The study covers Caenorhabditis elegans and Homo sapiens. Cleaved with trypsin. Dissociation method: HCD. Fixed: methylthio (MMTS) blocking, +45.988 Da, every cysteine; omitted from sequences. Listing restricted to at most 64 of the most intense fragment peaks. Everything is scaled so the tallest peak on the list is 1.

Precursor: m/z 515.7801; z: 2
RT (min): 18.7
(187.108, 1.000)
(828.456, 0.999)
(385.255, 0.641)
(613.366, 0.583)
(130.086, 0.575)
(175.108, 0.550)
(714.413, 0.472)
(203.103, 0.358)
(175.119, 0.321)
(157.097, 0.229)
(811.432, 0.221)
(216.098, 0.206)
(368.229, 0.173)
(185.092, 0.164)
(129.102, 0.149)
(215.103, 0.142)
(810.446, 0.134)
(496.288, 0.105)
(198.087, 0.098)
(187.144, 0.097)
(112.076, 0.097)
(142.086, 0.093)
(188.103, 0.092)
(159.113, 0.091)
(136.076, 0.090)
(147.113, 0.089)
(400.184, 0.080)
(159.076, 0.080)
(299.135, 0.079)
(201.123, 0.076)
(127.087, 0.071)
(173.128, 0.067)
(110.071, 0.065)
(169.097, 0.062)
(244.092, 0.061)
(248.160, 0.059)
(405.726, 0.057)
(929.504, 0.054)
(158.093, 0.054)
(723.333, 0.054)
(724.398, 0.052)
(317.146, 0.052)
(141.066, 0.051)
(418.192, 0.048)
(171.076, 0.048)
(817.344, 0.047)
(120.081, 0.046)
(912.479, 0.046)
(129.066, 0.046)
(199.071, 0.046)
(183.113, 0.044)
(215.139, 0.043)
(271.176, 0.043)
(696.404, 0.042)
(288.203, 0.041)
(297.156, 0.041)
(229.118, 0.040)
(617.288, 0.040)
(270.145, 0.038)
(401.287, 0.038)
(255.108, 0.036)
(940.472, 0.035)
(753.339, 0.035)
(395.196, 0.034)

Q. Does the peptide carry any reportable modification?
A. No modifications to list.

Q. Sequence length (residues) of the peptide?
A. It contains 9 residues.

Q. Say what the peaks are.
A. y1-NH3 at 158.093; internal-TV-CO at 173.128; a2 at 175.108; y1 at 175.119; internal-TV-H2O at 183.113; b2-H2O at 185.092; internal-TN-CO at 188.103; internal-TN-H2O at 198.087; internal-TV at 201.123; b2 at 203.103; internal-TN at 216.098; internal-VE at 229.118; y2-NH3 at 271.176; y2 at 288.203; b3-H2O at 299.135; b3 at 317.146; y3-NH3 at 368.229; y3 at 385.255; b4-H2O at 400.184; y7-H2O++ at 405.726; b4 at 418.192; y4-H2O at 496.288; y5 at 613.366; y6-H2O at 696.404; y6 at 714.413; y7-H2O at 810.446; y7-NH3 at 811.432; y7 at 828.456; y8-NH3 at 912.479; y8 at 929.504

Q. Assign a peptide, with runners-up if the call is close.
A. TTNTVEPLR (99%)

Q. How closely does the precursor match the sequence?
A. The mass error is +0.2 ppm, as the calculated m/z is 515.7800.

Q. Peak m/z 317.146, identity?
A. m/z 317.146 is assigned as b3, that is, the first 3 residues (TTN), charge 1+.

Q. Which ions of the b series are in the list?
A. b2, b3 and b4.